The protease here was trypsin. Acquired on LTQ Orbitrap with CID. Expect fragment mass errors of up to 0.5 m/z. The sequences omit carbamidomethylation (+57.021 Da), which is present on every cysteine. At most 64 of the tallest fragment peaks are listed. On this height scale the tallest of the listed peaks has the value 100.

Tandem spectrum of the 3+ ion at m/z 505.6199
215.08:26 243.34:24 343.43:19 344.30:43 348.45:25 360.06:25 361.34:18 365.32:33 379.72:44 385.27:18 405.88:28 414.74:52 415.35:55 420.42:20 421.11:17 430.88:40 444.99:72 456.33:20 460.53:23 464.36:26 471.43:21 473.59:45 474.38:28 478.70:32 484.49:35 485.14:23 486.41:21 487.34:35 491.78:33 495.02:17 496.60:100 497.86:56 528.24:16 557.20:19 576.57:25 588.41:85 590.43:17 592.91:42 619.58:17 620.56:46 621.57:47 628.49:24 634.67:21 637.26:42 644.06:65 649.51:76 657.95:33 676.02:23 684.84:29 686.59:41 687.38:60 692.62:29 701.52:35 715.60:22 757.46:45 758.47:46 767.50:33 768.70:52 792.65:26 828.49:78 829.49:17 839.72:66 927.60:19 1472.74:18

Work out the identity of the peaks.
588.41 [y5] | 687.38 [y6] | 758.47 [y7] | 644.06 [y12++] | 757.46 [b7] | 828.49 [b8] | 414.74 [b8++] | 927.60 [b9] | 464.36 [b9++] | 528.24 [b10++] | 592.91 [b11++] | 649.51 [b12++] | 684.84 [b13++] | 405.88 [b8-H2O++] | 676.02 [b13-H2O++]

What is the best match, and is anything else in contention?
DLDKTIAAVQELAK
Estimated probability: 0.99

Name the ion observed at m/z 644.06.
At m/z 644.06 the ion is y12++, which denotes the last 12 residues (DKTIAAVQELAK), charge 2+.

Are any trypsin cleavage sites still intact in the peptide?
Yes, 1; the enzyme did not cut after K4.

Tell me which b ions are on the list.
b7, b8, b9, b10, b11, b12 and b13.

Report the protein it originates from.
DUF2125 domain-containing protein (E0H31_36255, A0A8G2IQI2, Rhizobium leguminosarum), residues 421 to 434 (not unique: other genes encoding it, 1).